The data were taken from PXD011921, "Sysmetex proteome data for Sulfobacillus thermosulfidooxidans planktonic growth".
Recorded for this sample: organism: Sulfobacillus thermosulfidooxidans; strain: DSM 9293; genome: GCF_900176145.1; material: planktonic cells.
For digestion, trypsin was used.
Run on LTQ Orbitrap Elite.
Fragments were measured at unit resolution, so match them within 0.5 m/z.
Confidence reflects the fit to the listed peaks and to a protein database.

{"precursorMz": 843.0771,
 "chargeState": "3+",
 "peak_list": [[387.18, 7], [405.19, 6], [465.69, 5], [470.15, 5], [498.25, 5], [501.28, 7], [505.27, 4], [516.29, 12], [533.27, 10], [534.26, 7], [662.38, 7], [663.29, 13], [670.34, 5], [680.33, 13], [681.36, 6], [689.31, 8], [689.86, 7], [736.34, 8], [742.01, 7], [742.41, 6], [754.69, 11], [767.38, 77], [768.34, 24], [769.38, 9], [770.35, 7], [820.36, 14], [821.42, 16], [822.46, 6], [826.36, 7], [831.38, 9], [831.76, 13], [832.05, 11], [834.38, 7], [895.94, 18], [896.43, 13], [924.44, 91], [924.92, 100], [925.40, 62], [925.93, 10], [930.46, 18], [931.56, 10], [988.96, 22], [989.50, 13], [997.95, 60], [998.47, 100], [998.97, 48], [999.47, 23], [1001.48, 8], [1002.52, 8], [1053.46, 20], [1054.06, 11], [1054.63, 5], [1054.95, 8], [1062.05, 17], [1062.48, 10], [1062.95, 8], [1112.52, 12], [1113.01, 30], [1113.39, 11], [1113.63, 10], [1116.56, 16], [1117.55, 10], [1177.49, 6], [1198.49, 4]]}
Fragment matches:
mz,ion
670.34,y(6)
767.38,y(7)
930.46,y(8)
465.69,y(8)^2
1001.48,y(9)
501.28,y(9)^2
1116.56,y(10)
689.86,y(12)^2
895.94,y(16)^2
924.92,y(17)^2
998.47,y(18)^2
1062.05,y(19)^2
1113.01,y(20)^2
405.19,b(4)
533.27,b(5)
680.33,b(6)
387.18,b(4)-H2O
516.29,b(5)-NH3
662.38,b(6)-H2O
663.29,b(6)-NH3
820.36,b(8)-H2O
821.42,b(8)-NH3
505.27,a(5)
681.36,b(6) isotope
768.34,y(7) isotope
822.46,b(8)-NH3 isotope
931.56,y(8) isotope
1117.55,y(10) isotope
Likeliest peptide: FGVTQFGTPVDYVDAYPLGHSTR (prob. 0.99)
PTMs: none | Molecular formula: C116H167N29O35 | Bonds covered: 11 of 22 | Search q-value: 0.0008 | Observed mass: 2526.209 Da